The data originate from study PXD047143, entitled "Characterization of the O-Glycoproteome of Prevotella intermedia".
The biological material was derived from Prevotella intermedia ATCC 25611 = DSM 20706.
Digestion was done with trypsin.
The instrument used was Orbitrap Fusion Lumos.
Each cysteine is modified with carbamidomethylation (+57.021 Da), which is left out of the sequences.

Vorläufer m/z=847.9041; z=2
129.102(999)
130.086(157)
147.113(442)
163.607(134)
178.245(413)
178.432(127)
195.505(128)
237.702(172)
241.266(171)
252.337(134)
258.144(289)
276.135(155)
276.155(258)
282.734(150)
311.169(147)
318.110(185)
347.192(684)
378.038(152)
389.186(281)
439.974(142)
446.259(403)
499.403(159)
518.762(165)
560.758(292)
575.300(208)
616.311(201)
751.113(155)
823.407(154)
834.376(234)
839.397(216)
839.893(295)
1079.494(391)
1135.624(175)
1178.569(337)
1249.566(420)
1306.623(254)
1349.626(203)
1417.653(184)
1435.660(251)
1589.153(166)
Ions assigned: y1 +K 147.113; y2 +E 276.155; y3 +A 347.192; y4 +V 446.259; y5 +E 575.300; y9 1079.494; y10 +V 1178.569; y12 +GA 1306.623; y13 +E 1435.660; b3 +KME 389.186; b6 +GAV 616.311; b7 +W[Dioxidation] 834.376; b10++ +TNA 560.758; b11 +E 1249.566; y1-H2O 129.102; y1-NH3 130.086; y2-H2O 258.144; y13-H2O 1417.653; precursor-NH3++ 839.397; int MEG 318.110; precursor-NH3++ iso1 839.893
Proposed peptides:
- KMEGAVW[Dioxidation]TNAEVAEK (confidence 90%)
PTMs: dioxidation on W7
Elemental formula: C72H115N19O26S
Monoisotopic mass: 1693.7981 Da
Intensity explained: 69%
Bonds covered: 10 of 14
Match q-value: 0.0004
Stretches of unproven order: K1-M2, G4-A5, T8-A10